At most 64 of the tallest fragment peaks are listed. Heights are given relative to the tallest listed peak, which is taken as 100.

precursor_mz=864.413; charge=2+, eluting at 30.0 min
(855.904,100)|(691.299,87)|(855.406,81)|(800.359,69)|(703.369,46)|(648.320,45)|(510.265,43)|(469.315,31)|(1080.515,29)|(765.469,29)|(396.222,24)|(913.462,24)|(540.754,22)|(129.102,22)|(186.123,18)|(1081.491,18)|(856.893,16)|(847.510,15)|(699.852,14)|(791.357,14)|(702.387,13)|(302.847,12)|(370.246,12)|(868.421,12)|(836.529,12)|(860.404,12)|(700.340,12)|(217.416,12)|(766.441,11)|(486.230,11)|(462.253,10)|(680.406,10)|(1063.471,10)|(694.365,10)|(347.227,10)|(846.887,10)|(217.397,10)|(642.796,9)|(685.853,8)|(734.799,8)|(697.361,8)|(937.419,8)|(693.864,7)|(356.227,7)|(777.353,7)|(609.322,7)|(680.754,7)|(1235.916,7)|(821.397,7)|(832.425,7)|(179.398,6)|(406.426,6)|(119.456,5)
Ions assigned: y3 +SIK at 347.227, y4 +D at 462.253, y6 +GE at 648.320, y8 +PD at 860.404, y12^2 at 699.852, b4 at 486.230, b7 +PRE at 868.421, b9 +PD at 1080.515, b9^2 at 540.754, b12^2 +GED at 691.299, b14^2 +SI at 791.357, y1-18 at 129.102, b9-17 at 1063.471, precursor-18^2 at 855.406, precursor-17^2 at 855.904
Best match: [Acetyl]-ASERPREPDGEDSIK
How sure: confident, 99%
Chemical formula: C70H114N22O29; Calculated mass: 1726.8122 Da; Matched intensity: 46%; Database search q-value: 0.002; From protein: Selenocysteine insertion sequence-binding protein 2 (Secisbp2, Q3U1C4); Position in protein: 2-16; Measured neutral mass: 1726.811 Da; Order not shown by the fragments: A1-E3, P5-E7, P8-D9, G10-E11, S13-I14

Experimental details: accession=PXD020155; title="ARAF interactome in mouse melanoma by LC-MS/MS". Source species: Mus musculus. The sample: strain: NRAS-mutated mouse melanoma cells; material: cultured melanoma cells; medium: HAM F-12 with 10% fetal bovine serum; extract: anti-ARAF immunoprecipitation, on-bead tryptic digest. Proteins were subjected to digestion with trypsin. Instrument = Q Exactive HF-X; fragmentation = HCD.